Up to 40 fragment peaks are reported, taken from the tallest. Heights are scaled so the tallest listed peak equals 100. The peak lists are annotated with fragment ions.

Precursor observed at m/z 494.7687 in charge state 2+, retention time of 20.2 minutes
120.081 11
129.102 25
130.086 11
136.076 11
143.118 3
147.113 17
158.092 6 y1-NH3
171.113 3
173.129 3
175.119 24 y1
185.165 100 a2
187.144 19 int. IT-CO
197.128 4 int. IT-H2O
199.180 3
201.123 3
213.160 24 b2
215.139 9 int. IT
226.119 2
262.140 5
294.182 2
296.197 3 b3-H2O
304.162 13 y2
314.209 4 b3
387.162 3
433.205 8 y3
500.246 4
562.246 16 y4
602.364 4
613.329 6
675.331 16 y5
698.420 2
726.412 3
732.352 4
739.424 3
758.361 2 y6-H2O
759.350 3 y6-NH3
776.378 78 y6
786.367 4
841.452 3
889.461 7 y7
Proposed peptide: VITLEEER (0.99)
Molecular formula: C42H73N11O16
Calculated monoisotopic mass: 987.5237 Da
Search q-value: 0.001
Residues the ladder does not order: none

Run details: The digesting enzyme was trypsin. Instrument: Q Exactive HF, HCD.